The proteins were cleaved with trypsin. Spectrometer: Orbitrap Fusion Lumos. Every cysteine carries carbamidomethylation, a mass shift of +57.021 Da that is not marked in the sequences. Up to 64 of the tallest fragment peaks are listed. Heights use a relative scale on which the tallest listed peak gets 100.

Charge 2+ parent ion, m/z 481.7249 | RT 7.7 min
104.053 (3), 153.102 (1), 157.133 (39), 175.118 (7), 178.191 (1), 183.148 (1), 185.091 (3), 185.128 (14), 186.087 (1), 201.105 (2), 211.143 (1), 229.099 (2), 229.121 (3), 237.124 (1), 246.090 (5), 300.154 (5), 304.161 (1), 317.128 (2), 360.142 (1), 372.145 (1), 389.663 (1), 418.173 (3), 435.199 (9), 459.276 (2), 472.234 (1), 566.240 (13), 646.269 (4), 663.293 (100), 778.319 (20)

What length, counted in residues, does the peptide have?
Peptide length = 8 residues.

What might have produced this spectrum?
ALDPMMER - 0.99

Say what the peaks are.
y(1)+ 175.118
y(2)+ 304.161
y(3)+ 435.199
y(4)+ 566.240
y(5)+ 663.293
y(6)+ 778.319
y(6)++ 389.663
b(2)+ 185.128
b(3)+ 300.154
y(3)-NH3+ 418.173
y(5)-NH3+ 646.269
a(2)+ 157.133
int PM-CO 201.105
int PM 229.099
int PMM 360.142
imm. M 104.053

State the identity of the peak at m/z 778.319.
Peak m/z 778.319 -> y(6)+: the last 6 residues (DPMMER), charge 1+.